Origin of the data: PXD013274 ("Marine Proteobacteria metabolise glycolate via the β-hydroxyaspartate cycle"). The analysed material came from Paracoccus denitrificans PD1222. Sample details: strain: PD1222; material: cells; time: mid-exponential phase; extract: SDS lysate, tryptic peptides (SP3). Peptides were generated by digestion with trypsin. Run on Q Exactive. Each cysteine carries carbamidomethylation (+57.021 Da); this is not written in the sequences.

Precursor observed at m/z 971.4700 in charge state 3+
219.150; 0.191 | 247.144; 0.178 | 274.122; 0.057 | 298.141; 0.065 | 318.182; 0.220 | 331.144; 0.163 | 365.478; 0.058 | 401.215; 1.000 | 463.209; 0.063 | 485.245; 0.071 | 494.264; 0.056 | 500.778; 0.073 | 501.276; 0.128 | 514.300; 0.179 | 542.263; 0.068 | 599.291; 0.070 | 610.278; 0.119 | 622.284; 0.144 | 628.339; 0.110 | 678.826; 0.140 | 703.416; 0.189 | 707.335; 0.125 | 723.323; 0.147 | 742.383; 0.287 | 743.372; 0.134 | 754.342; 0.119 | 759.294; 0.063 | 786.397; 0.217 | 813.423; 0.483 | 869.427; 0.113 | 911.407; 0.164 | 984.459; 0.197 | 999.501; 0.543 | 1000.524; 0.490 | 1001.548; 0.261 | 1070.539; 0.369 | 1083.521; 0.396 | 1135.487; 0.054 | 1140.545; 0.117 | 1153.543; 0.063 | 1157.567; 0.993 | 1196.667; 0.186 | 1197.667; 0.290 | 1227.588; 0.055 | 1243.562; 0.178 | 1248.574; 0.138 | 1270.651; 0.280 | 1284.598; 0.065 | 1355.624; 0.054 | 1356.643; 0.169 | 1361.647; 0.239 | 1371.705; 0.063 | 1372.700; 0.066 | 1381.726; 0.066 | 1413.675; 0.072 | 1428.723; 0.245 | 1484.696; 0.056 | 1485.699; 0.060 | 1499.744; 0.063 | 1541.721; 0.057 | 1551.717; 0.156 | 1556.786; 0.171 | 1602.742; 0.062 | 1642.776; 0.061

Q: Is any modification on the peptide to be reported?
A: None to report.

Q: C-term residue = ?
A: Residue: arginine (R).

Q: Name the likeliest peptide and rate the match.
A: EQARPGDMVVCLGAGTISAWANNLPER
Certainty: 90%

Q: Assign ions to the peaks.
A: 274.12: internal CL, 331.14: internal CLG, 401.22: y3, 485.25: b4, 514.30: y4, 542.26: b10²⁺, 599.29: internal PGDMVV, 622.28: b11²⁺, 628.34: y5, 678.83: b12²⁺, 707.34: b13²⁺, 742.38: y6, 754.34: b7, 813.42: y7, 869.43: b17-H2O²⁺, 984.46: b9, 999.50: y8, 1070.54: y9, 1083.52: b10, 1140.55: y10-NH3, 1157.57: y10, 1243.56: b11, 1270.65: y11, 1356.64: b12, 1371.71: y12, 1372.70: y12 isotope, 1413.68: b13, 1428.72: y13, 1484.70: b14, 1485.70: b14 isotope, 1499.74: y14, 1541.72: b15, 1556.79: y15, 1642.78: b16

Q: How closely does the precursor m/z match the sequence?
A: Against the calculated m/z of 971.4762, the error is -6.4 ppm.

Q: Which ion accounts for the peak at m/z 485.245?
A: At m/z 485.245: b4, corresponding to the first 4 residues (EQAR), charge 1+.

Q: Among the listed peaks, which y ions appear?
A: y3, y4, y5, y6, y7, y8, y9, y10, y11, y12, y13, y14 and y15.

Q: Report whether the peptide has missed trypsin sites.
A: Missed cleavages: none.